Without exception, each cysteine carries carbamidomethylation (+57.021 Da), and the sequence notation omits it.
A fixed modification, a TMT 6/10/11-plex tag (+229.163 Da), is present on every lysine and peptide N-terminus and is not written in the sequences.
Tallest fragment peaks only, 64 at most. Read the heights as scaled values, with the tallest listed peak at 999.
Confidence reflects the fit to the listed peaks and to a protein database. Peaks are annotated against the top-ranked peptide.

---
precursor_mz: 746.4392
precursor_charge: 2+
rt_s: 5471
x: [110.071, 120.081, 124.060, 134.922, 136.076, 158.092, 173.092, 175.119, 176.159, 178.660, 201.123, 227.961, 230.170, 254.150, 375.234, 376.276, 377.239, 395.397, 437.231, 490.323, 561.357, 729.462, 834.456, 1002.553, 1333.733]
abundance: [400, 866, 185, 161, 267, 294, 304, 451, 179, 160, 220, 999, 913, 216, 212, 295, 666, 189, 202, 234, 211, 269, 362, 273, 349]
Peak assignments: y1 175.119, y3 375.234, y7 729.462, y10 1002.553, b1 377.239, b2 490.323, b3 561.357, b6 834.456, y1-NH3 158.092, int LS 201.123, immonium F 120.081, cleaved tag 230.170
Putative IDs:
- FIASDALAVLSR (very high, 99%)
Mods: only the fixed ones
Theoretical neutral mass: 1490.8660 Da
Precursor error: -1.4 ppm
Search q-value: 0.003

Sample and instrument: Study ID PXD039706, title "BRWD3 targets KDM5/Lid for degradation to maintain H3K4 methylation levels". The sample originates from Drosophila melanogaster. Sample conditions: material: embryos; time: 18-24 h after egg laying; extract: anti-HA immunoprecipitation; mixed conditions: BRWD3-HA IP and Oregon-R control IP, 3 replicates each. Cleaved with trypsin. For these measurements the instrument was Orbitrap Fusion and fragmentation was done by HCD.